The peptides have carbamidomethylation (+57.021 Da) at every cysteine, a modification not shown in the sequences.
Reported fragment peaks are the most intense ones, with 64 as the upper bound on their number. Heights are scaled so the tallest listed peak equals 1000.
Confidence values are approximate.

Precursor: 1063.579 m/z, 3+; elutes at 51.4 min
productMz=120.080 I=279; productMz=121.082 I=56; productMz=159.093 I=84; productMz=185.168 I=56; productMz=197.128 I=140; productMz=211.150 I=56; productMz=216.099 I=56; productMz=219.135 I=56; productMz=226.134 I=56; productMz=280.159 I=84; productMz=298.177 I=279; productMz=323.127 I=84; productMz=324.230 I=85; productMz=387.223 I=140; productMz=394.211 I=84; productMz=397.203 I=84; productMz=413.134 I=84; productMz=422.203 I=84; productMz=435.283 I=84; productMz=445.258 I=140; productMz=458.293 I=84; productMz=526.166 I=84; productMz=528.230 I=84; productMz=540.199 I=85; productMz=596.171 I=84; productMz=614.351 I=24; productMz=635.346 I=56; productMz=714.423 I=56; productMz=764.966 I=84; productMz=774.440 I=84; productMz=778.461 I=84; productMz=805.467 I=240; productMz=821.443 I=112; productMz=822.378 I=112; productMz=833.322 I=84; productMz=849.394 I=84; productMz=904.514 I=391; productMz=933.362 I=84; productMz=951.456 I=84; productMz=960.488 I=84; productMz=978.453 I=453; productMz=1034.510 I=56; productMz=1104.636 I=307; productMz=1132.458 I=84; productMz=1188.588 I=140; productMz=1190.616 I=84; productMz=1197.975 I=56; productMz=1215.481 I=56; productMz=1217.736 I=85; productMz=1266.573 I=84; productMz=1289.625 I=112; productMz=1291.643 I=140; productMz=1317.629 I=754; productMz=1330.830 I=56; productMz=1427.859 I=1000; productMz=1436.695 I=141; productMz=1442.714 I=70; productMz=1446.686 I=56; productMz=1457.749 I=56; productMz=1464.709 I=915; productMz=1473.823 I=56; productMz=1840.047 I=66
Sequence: (pyro)-QVLATHSEEPLEFPVTPLLSLVEQIFLR (0.90)
PTMs: cyclisation to pyroglutamate on the N-terminus | Formula: C149H234N34O43 | Source protein: Protein SIEVE ELEMENT OCCLUSION B (E6C27_scaffold501G001880, A0A5A7V141) | Neutral mass: 3187.715 Da
Fragment assignments:
- y6, 805.467
- y7, 904.514
- y9, 1104.636
- y10, 1217.736
- y11, 1330.830
- y12, 1427.859
- y12++, 714.423
- y13++, 764.966
- b8, 849.394
- b9, 978.453
- b11, 1188.588
- b12, 1317.629
- b13, 1464.709
- b13-H2O, 1446.686
- a13, 1436.695
- internal PV, 197.128
- internal PVT, 298.177
- internal PLL, 324.230
- immonium F, 120.080

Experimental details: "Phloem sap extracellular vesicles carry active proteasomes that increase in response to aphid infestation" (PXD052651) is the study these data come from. In terms of species, the sample is from Cucumis melo var. momordica. Experimental condition: material: phloem sap extracellular vesicles. Digestion protease: trypsin. The measurements were made on TripleTOF 5600.